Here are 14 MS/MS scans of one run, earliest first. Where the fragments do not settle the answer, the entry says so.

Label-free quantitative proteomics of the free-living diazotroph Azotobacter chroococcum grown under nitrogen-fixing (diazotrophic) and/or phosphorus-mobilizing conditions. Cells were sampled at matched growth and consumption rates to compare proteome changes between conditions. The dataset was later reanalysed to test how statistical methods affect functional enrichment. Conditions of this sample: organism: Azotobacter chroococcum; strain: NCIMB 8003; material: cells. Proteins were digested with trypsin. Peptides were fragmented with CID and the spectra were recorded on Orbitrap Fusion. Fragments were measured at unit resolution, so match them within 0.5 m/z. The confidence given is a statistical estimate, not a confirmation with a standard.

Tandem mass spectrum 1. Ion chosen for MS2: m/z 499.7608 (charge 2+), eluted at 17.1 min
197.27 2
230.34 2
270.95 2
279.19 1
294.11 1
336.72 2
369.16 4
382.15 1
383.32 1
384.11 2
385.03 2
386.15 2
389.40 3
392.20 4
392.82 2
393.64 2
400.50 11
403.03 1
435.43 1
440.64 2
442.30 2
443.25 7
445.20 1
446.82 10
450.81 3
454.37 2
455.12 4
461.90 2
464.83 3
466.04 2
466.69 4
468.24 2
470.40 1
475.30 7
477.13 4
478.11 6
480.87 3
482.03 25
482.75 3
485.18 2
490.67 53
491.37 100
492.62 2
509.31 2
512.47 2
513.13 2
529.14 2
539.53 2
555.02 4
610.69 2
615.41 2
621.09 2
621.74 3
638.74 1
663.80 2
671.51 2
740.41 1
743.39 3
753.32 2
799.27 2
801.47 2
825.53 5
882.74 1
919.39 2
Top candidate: no peptide assigned
Observed mass: 997.507 Da

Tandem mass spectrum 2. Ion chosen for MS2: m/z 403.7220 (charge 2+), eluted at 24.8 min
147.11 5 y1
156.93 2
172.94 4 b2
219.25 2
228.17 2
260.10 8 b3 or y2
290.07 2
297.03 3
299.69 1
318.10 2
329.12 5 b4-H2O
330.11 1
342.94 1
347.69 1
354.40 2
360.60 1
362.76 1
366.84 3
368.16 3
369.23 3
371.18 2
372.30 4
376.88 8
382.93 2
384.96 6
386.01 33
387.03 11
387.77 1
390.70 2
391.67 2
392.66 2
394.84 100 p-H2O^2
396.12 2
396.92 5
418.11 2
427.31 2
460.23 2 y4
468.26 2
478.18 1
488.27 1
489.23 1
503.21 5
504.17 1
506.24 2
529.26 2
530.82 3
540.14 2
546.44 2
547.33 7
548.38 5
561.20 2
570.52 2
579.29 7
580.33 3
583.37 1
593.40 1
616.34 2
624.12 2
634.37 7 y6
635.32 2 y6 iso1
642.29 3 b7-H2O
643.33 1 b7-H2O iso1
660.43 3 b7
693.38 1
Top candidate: DGSSTVLK
Confidence: possible
Other candidates: none in contention
Observed mass: 805.429 Da

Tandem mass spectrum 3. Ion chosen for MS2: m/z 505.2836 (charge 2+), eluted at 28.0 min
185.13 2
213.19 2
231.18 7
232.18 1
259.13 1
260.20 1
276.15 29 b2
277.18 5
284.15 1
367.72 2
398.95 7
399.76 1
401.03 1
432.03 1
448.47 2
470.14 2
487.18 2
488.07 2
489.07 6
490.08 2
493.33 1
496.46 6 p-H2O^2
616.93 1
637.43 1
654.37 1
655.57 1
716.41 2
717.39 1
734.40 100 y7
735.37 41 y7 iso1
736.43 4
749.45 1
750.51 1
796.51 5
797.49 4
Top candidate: FKPTANGFK
Confidence: likely
Other candidates: none in contention
Observed mass: 1008.553 Da

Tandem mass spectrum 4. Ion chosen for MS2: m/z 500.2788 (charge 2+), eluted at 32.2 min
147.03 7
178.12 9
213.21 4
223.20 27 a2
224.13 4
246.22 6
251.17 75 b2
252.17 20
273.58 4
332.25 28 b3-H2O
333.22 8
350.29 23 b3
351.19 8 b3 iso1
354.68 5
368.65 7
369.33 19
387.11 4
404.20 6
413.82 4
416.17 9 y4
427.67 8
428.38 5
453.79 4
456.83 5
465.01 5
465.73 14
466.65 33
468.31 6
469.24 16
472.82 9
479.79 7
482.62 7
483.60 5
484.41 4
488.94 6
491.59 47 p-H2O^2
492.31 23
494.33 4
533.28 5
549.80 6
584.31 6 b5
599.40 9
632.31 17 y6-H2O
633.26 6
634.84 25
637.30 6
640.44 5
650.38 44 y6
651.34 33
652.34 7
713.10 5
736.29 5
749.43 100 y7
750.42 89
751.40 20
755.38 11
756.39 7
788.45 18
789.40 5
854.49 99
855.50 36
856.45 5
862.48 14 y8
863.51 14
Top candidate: HLVFSPSGR
Confidence: probable
Other candidates: none in contention
Modifications: none; Observed mass: 998.543 Da; Order taken from the database: F4-S5, P6-R9

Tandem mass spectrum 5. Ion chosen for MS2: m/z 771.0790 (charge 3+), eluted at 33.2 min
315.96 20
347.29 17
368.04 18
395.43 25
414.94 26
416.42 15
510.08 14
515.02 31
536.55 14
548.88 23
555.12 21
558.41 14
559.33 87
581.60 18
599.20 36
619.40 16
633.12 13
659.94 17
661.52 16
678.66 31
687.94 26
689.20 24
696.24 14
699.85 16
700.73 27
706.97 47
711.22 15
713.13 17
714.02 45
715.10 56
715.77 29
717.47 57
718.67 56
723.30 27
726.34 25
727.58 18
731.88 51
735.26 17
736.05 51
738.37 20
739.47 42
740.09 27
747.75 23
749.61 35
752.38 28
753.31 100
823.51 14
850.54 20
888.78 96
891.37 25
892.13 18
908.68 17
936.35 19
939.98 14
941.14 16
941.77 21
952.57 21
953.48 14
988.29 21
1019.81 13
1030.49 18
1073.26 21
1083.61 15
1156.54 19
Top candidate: no confident match
Observed mass: 2310.215 Da

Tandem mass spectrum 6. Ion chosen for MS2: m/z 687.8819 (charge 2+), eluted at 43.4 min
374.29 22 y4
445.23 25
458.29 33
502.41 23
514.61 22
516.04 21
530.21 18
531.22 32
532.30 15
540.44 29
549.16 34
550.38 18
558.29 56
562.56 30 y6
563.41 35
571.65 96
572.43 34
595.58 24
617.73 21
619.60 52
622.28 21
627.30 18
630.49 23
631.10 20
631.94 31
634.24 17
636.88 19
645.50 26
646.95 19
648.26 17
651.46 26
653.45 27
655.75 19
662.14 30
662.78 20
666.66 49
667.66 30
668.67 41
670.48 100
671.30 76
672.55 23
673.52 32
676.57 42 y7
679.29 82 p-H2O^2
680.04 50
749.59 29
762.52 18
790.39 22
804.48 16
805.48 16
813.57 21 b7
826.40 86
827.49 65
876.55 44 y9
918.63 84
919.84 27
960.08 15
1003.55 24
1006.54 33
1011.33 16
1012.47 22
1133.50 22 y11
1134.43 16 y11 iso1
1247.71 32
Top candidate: KLQESLNGMLGGK
Confidence: possible
Other candidates: none in contention
Observed mass: 1373.749 Da

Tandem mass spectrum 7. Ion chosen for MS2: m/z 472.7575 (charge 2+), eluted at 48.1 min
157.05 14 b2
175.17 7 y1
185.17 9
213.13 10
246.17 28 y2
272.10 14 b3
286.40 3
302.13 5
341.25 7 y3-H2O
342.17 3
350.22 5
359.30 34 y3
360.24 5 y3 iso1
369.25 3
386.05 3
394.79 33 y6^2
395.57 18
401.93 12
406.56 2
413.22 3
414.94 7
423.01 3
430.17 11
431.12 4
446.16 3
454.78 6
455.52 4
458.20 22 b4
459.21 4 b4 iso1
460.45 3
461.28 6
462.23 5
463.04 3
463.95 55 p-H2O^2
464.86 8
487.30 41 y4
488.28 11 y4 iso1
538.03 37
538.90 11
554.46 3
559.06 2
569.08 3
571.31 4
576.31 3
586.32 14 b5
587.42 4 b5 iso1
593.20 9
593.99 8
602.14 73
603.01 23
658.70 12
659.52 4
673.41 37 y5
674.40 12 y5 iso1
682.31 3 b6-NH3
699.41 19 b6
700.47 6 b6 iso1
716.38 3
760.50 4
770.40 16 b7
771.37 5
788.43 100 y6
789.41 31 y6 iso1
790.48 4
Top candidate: GVDWQLAR
Confidence: probable
Other candidates: none in contention
Modifications: none; Observed mass: 943.500 Da; Order taken from the database: G1-V2

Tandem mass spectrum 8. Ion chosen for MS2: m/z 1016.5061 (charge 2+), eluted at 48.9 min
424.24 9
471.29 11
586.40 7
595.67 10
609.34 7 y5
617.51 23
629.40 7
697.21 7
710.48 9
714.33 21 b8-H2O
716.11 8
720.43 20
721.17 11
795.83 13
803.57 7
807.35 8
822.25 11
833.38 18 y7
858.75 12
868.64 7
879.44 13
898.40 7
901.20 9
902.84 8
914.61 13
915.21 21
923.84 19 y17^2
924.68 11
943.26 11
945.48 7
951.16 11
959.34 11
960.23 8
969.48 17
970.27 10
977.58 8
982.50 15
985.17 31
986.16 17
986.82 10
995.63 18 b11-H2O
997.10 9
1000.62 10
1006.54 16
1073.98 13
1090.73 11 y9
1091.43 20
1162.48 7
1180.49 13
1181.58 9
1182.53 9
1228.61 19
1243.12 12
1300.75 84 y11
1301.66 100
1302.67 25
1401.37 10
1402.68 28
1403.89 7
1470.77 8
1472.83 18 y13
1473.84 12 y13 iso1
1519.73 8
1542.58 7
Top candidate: GEGTNTATPLAWSHAEYVK
Confidence: probable
Other candidates: none in contention
Modifications: none; Observed mass: 2030.998 Da; Order taken from the database: G1-E2, G3-T6, A7-T8, P9-L10, A11-W12, S13-H14, A15-K19

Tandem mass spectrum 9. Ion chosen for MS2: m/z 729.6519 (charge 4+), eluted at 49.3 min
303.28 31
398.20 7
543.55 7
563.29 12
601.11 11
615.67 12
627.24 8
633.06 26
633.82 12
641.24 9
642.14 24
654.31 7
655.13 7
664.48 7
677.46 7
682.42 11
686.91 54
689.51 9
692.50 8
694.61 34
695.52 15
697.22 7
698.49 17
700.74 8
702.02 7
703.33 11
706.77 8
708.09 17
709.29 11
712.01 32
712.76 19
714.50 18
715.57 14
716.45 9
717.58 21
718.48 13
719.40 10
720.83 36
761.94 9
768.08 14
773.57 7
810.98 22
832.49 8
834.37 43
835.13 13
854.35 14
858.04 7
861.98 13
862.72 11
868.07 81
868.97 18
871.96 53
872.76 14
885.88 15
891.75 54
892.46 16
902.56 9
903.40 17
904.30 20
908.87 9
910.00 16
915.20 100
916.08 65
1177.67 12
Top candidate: not identified
Observed mass: 2914.578 Da

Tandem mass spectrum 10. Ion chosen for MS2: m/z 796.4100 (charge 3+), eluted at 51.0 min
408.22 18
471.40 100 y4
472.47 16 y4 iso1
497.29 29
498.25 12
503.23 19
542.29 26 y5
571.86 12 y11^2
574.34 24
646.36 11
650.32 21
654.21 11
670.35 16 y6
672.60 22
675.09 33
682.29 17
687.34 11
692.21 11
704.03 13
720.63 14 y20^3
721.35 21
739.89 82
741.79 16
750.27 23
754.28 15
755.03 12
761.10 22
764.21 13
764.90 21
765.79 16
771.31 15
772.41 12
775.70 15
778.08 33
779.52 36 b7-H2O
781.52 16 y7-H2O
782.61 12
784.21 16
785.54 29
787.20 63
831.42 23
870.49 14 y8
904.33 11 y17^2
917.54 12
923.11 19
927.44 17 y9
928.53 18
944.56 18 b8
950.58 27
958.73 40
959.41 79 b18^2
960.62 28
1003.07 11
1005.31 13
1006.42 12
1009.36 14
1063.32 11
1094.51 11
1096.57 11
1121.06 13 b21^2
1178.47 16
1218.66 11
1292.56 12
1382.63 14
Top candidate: DLPVRESFEATSQGAEQAPQVK
Confidence: probable
Other candidates: none in contention
Modifications: none; Observed mass: 2386.208 Da; Order taken from the database: D1-L2, P3-R5, E6-F8, E9-T11, S12-Q13, A15-E16, P19-V21

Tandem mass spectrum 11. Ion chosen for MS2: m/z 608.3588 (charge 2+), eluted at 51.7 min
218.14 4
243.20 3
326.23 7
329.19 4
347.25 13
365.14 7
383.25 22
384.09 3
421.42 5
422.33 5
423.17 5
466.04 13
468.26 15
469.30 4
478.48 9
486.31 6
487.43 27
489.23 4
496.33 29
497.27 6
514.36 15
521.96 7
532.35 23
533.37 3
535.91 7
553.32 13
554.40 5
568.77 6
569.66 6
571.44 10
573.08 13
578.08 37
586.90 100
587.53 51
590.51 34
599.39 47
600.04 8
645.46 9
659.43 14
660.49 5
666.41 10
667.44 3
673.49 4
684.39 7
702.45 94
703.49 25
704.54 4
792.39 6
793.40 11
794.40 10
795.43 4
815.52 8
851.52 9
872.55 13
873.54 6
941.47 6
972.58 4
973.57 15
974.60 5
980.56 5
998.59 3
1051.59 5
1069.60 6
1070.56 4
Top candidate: no confident match
Observed mass: 1214.703 Da

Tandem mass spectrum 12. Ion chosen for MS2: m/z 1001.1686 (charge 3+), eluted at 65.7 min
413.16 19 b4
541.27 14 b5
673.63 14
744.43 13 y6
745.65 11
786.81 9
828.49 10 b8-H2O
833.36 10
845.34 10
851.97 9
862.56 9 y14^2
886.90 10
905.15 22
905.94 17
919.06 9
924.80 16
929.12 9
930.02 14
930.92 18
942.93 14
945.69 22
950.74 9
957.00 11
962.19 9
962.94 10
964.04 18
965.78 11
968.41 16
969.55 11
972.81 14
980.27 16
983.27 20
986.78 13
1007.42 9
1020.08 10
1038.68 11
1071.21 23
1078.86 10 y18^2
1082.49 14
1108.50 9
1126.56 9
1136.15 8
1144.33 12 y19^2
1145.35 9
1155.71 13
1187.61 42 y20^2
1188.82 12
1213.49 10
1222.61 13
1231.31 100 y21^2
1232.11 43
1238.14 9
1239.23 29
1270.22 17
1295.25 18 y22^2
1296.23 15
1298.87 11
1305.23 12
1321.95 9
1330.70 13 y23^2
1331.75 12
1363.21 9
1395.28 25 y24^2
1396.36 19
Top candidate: LVEAQSSMAM[Oxidation]LTTFNEVNM[Oxidation]KPVMELR
Confidence: likely
Other candidates: LVEAQSSM[Oxidation]AMLTTFNEVNM[Oxidation]KPVMELR (unlikely)
Too few site-determining ions to place the modification firmly.
Observed mass: 3000.484 Da

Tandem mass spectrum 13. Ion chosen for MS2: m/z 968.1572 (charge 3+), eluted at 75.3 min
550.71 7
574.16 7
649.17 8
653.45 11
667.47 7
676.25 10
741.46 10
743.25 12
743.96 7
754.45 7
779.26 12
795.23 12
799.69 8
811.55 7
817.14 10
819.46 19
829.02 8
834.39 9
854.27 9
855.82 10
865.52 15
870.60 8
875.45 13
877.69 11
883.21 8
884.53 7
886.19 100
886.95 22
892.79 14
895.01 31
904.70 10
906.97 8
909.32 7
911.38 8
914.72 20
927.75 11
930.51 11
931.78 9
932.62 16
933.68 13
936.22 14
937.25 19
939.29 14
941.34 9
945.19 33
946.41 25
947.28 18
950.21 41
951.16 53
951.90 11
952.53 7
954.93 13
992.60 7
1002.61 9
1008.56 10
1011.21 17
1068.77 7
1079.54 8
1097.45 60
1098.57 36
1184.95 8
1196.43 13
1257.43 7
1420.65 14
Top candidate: no confident match
Observed mass: 2901.450 Da

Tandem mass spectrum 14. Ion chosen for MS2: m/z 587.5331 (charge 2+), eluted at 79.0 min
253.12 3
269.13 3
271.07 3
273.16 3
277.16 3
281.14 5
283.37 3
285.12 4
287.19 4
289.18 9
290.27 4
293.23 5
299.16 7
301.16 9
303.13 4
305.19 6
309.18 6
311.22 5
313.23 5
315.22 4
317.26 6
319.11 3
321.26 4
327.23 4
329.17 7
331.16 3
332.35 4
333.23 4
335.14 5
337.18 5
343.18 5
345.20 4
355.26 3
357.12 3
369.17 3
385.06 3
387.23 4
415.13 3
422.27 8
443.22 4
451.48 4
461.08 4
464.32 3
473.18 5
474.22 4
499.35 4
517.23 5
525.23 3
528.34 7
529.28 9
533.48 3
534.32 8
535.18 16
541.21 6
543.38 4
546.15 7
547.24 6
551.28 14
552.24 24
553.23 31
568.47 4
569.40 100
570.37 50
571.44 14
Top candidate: none found
Observed mass: 1173.052 Da